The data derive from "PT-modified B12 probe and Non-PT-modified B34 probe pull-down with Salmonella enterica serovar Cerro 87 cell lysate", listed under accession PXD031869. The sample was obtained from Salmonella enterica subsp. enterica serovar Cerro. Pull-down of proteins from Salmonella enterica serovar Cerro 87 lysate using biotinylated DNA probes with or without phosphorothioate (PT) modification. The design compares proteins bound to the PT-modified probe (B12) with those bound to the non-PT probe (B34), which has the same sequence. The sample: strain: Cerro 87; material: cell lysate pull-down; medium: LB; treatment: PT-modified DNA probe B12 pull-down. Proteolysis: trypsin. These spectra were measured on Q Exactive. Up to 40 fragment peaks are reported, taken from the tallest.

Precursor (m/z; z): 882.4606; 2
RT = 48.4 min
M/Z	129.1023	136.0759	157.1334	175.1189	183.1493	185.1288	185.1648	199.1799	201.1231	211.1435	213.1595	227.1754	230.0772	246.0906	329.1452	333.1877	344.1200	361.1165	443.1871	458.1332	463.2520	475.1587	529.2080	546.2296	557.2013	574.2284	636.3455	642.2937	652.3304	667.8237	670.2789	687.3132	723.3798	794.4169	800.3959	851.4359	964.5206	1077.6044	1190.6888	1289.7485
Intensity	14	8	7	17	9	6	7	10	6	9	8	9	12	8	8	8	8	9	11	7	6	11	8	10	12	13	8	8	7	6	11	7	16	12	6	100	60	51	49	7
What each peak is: [(175.1189, "y1"), (185.1648, "int(VL-CO)"), (199.1799, "int(LL-CO)"), (213.1595, "int(VL)"), (227.1754, "int(LL)"), (230.0772, "int(ND)"), (246.0906, "b2"), (329.1452, "int(DNV)"), (333.1877, "y3"), (344.1200, "int(NDN)"), (361.1165, "b3"), (443.1871, "int(NDNV)"), (458.1332, "b4-NH3"), (475.1587, "b4"), (546.2296, "a5"), (557.2013, "b5-NH3"), (574.2284, "b5"), (636.3455, "y6"), (687.3132, "b6"), (723.3798, "y7"), (794.4169, "y8"), (800.3959, "b7"), (851.4359, "y9"), (964.5206, "y10"), (1077.6044, "y11"), (1190.6888, "y12"), (1289.7485, "y13")]
Candidate sequences:
1. MNDNVLLIGASGFVGTR (99%)
Modified residues: none | Formula: C76H126N22O24S | Share of listed intensity explained: 82% | Backbone bonds with an ion: 12 of 16 | Observed mass: 1762.907 Da | Residues the ladder does not order: M1-N2, G12-V14, G15-T16